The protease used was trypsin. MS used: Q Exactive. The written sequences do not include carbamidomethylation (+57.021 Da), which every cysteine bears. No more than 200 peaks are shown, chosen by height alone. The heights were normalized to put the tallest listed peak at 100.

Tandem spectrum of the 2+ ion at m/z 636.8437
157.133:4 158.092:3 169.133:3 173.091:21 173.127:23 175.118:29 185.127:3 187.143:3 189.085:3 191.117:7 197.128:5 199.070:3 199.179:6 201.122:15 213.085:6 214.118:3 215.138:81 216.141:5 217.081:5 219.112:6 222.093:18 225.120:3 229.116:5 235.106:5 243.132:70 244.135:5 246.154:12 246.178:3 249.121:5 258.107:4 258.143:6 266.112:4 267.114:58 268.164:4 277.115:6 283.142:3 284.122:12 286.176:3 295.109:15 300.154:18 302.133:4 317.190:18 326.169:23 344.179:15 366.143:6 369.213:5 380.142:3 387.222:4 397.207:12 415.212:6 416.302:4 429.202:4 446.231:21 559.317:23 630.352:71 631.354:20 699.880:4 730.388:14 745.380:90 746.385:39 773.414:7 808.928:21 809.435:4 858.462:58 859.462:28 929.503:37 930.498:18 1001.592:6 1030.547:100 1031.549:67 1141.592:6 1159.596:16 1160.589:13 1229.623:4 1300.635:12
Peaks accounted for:
y1 +R	175.118
y2 +A	246.154
y3 +A	317.190
y4 +E	446.231
y5 +L	559.317
y6 +A	630.352
y7 +D	745.380
y8 +L	858.462
y9 +A	929.503
y10 +T	1030.547
y11 +E	1159.596
b2 +IE	243.132
b3 +T	344.179
b4 +A	415.212
y1-17	158.092
y4-17	429.202
b2-18	225.120
b3-18	326.169
b4-18	397.207
a2	215.138
a4	387.222
int AL-28	157.133
int TA	173.091
int AL	185.127
int LD-28	201.122
int LD	229.116
int TAL-18	268.164
int ETA-18	284.122
int TAL	286.176
int ALD	300.154
int ETA	302.133
a2 M+1	216.141
b2 M+1	244.135
y6 M+1	631.354
y7 M+1	746.385
y8 M+1	859.462
y10 M+1	1031.549
y11 M+1	1160.589
Match: IETALDALEAAR (confident, 99%)
PTMs: none; Calculated monoisotopic mass: 1271.6721 Da; Cleavages seen: 11 of 11; Precursor neutral mass: 1271.673 Da